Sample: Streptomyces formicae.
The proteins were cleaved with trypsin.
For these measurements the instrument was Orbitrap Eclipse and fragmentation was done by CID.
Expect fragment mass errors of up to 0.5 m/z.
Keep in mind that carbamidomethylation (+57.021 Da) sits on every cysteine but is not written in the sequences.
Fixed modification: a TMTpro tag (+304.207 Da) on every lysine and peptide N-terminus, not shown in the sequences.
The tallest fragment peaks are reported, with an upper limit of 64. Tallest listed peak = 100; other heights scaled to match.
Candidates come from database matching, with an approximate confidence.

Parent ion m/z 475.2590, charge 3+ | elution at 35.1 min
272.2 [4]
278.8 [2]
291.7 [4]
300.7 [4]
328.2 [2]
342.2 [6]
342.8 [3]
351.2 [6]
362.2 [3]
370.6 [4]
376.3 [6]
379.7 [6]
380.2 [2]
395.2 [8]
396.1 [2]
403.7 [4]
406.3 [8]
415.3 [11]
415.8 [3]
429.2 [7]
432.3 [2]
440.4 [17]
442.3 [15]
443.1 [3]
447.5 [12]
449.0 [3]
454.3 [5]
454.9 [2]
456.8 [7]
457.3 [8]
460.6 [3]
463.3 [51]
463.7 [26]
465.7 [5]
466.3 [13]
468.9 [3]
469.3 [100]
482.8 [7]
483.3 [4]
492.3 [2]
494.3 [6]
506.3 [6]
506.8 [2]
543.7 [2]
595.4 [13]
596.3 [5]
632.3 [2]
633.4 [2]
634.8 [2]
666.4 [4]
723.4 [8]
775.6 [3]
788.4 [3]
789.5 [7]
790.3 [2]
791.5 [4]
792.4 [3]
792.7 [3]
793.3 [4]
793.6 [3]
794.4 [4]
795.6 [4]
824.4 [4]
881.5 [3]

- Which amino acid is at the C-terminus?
  It is arginine (R).

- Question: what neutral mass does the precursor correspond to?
  1422.755 Da, calculated as (m/z − 1.00728) × 3.

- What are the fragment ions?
  prec-18^3 469.3
b1 442.3
y5 595.4
b6^2 415.3
y3 395.2
y7 723.4
b5^2 379.7
y4 494.3
y5 13C 596.3
y8 824.4
y6 666.4
b1 13C 443.1
y9 881.5
y7^2 362.2
y3 13C 396.1

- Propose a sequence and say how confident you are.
  HTGTGATVGYR
Est. probability: 99%

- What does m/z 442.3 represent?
  The peak at m/z 442.3 is assigned to b1, which represents the first residue (H), charge 1+.

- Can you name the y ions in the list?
  y3, y4, y5, y6, y7, y8 and y9.